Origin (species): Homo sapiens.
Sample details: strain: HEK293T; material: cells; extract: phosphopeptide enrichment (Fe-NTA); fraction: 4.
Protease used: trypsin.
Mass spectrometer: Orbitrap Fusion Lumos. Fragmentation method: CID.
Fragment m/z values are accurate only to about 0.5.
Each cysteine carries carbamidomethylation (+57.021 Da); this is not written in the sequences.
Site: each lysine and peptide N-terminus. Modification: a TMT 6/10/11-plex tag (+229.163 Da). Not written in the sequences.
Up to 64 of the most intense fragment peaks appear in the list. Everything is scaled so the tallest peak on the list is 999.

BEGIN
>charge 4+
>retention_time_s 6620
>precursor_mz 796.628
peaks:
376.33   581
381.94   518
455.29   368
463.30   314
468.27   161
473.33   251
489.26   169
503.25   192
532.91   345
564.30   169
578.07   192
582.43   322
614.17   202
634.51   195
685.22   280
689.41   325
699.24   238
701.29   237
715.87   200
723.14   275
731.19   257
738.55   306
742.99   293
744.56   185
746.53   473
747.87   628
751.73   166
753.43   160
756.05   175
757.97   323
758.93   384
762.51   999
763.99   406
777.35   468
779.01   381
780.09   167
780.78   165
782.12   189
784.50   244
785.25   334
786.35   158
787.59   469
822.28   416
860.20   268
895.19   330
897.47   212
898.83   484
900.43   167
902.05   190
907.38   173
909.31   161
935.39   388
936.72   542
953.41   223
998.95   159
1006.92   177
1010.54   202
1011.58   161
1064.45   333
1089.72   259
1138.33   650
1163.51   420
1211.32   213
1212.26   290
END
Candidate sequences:
* NYSEVIEVDES[+79.9663]DVEEDIFPTTSK, probability 99%
PTMs: phosphorylation on S11
Elemental formula: C130[13C]8H214N27[15N]2O54P
Intensity explained: 40%
Cleavages seen: 14 of 22
Source protein: Double-strand break repair protein MRE11 (MRE11, P49959)
Species: Homo sapiens
Neutral mass: 3182.483 Da
Labelled peaks: y1 (376.33), y6^2+ (455.29), y2 (463.30), b2-H2O (489.26), y3 (564.30), b4 (723.14), y11^2+ (747.87), y5 (762.51), b11-H2O^2+ (779.01), b11^2+ (787.59), b5 (822.28), b13^2+ (895.19), a6 (907.38), y6 (909.31), b6 (935.39), y14^2+ (953.41), b7 (1064.45), b17^2+ (1138.33), b8 (1163.51), b19-H3PO4^2+ or b18^2+ (1211.32)